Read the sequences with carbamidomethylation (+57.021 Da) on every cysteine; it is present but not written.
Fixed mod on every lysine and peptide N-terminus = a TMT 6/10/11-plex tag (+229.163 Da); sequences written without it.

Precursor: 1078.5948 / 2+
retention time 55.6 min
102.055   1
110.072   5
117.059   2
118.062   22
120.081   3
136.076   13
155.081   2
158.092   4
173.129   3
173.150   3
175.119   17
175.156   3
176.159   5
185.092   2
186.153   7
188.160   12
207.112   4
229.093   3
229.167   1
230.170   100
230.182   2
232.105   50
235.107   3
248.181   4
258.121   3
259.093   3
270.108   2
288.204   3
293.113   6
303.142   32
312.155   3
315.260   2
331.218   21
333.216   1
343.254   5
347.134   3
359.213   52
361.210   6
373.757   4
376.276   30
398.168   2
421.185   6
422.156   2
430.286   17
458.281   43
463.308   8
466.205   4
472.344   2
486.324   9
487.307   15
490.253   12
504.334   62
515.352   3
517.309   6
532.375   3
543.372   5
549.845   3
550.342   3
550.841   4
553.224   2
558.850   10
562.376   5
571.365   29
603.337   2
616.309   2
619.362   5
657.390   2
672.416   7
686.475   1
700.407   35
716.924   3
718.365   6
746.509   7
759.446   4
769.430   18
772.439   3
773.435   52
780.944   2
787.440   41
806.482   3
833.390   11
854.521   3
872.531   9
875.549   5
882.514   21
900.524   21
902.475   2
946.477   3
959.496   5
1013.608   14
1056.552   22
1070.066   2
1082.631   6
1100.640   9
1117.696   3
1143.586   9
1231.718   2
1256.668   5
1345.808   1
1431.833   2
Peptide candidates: {"EVLESILSPGEPGDQK": "secure, 99%"}
Theoretical neutral mass: 2155.1778 Da; Error: -1.3 ppm; Backbone bonds with an ion: 14 of 15; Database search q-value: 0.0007; From protein: Phostensin (Ppp1r18, Q8BQ30); Location: 217-232; Species: Mus musculus; Precursor neutral mass: 2155.175 Da; Residues the ladder does not order: P12-G13
Peaks accounted for:
230.170: tag ion
504.334: y2
359.213: b1
773.435: y5
458.281: b2
787.440: b5
700.407: b4
376.276: y1
571.365: b3
1056.552: y8
331.218: a1
882.514: b6-H2O
900.524: b6
769.430: b5-H2O
430.286: a2
487.307: y2-NH3
1013.608: b7
1143.586: y9
1100.640: b8
486.324: y2-H2O
872.531: a6
672.416: a4
1082.631: b8-H2O
543.372: a3
959.496: y7
619.362: y3
1256.668: y10
759.446: a5
270.108: int. PGD
398.168: int. PGDQ
185.092: int. SP
902.475: y6
155.081: int. PG
553.224: int. PGEPGD
102.055: immonium E

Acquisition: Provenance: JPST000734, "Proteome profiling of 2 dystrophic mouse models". The sample derives from Mus musculus. The sample: strain: C57BL/6 background; material: tibialis anterior muscle; health: mixed: healthy and Duchenne muscular dystrophy models; time: 16 weeks of age; multiplexed genotypes: wild type, mdx, mdx52 (3 mice each); fraction: IEF fraction 16. Digestion enzyme: trypsin. MS2 spectra: HCD, acquired on Q Exactive.